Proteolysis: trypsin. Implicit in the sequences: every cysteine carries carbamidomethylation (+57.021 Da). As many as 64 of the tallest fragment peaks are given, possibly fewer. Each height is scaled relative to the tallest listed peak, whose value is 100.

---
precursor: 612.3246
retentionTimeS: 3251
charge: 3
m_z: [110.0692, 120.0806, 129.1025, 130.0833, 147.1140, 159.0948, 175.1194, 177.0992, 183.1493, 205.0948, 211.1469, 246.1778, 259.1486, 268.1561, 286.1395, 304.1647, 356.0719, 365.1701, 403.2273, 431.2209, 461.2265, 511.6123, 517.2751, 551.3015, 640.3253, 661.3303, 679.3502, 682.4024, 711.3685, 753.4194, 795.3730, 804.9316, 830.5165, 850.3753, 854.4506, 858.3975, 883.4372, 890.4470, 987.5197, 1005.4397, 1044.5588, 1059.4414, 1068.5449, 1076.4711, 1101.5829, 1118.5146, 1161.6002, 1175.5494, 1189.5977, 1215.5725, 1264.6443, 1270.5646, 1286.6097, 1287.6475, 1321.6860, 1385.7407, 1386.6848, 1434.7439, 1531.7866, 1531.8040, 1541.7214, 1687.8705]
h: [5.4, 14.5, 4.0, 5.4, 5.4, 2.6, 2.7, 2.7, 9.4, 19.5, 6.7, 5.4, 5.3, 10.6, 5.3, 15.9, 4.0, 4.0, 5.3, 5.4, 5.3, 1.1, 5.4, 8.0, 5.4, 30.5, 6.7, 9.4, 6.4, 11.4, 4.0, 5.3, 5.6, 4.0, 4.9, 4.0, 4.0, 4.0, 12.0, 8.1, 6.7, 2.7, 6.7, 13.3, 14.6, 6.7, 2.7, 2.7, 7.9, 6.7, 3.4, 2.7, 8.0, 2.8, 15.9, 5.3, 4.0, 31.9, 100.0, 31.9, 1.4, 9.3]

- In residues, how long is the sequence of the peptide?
  The peptide is 18 residues long.

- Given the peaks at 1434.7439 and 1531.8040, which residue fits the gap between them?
  The spacing of 97.0601 matches proline (P), whose residue mass is 97.0528.

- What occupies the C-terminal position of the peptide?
  It is lysine (K).

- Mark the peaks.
  H immonium 110.07, F immonium 120.08, y1-H2O 129.10, y1-NH3 130.08, y1 147.11, a2 177.10, internal PL-CO 183.15, b2 205.09, internal PL 211.15, y2 246.18, b3 304.16, internal PLGY 431.22, y11++ 551.30, y13++ 661.33, y6 682.40, y7 753.42, b16++ 795.37, y9 987.52, y10 1044.56, y11 1101.58, y12 1264.64, y13 1321.69, y14 1434.74, y15 1531.80, y17 1687.87

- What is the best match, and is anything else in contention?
  #1 FGVPLGYGGPHAAFFAVK (very high)